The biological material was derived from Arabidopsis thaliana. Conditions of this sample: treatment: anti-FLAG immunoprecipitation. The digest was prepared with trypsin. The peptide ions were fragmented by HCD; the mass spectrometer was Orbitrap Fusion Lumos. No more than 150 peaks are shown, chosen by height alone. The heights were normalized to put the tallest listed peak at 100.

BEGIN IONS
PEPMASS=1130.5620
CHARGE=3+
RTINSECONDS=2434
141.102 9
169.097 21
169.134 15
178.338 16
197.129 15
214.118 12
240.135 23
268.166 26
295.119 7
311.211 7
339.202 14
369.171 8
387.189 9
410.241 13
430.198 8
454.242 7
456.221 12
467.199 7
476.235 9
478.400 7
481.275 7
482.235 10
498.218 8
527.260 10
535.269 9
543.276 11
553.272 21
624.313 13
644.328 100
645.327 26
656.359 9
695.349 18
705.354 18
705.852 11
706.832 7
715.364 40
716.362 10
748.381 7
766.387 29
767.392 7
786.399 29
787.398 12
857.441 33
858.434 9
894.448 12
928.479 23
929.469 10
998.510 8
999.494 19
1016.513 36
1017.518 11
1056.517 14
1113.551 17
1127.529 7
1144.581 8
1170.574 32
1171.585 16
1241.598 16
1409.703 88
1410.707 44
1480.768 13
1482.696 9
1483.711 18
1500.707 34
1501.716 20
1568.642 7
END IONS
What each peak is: 644.328 (y6), 1409.703 (y17), 1410.707 (y17 iso1), 715.364 (y7), 1016.513 (b9), 1500.707 (b17), 857.441 (y9), 1170.574 (y14), 786.399 (y8), 268.166 (internal APV), 645.327 (y6 iso1), 928.479 (y10), 240.135 (internal AAP), 169.097 (internal AP), 1501.716 (b17 iso1), 999.494 (y11), 705.354 (y17(2+)), 1483.711 (b17-NH3), 1113.551 (y13), 1241.598 (y15), 1171.585 (y14 iso1), 197.129 (internal PV), 169.134 (internal PV-CO), 1056.517 (y12), 339.202 (internal APVA), 410.241 (internal PVAAA), 1480.768 (y18), 456.221 (y10-NH3(2+)), 787.398 (y8 iso1), 214.118 (b2), 543.276 (b5), 705.852 (y17(2+) iso1), 1017.518 (b9 iso1), 716.362 (y7 iso1), 1482.696 (b17-H2O), 387.189 (y3-H2O), 656.359 (b6), 476.235 (y4), 141.102 (internal AP-CO), 1144.581 (b11), 498.218 (internal PAAEE), 998.510 (b9-H2O), 430.198 (b4), 481.275 (internal PVAAAA), 1127.529 (b11-NH3)
Possible identities:
1) NVTDLIM[Oxidation]NVGAGGGGGAPVAAAAPAAGGGAAAAAPAAEEK	0.99
Mass error: -1.2 ppm | Intensity explained: 80% | Bond coverage: 20 of 39 | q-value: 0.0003 | Observed mass: 3388.664 Da | Order taken from the database: N1-V2, T3-D4, M7-V9, G10-A11, G12-A17, P18-A22, P24-A25, P35-A36, A37-K40